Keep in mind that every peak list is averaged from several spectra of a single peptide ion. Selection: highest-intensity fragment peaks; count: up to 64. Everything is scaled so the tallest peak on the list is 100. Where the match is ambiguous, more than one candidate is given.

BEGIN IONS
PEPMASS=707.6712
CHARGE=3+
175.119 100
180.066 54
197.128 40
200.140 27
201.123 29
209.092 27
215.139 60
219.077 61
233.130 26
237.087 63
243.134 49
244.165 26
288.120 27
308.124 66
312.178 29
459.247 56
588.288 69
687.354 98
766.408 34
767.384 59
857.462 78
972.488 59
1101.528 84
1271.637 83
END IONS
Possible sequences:
1. MTDIEM[Oxidation]IGIEDGIVEFHR, 0.65
2. M[Oxidation]TDIEMIGIEDGIVEFHR, 0.35
Too few site-determining ions to place the modification firmly.
Matched peaks (best match): y1+ 175.12, y2+ 312.18, y3+ 459.25, y4+ 588.29, y5+ 687.35, y7+ 857.46, y8+ 972.49, y9+ 1101.53, y11+ 1271.64, int IE-CO 215.14, int IE 243.13

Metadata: The sample comes from Escherichia coli. Peptide fragmentation: HCD.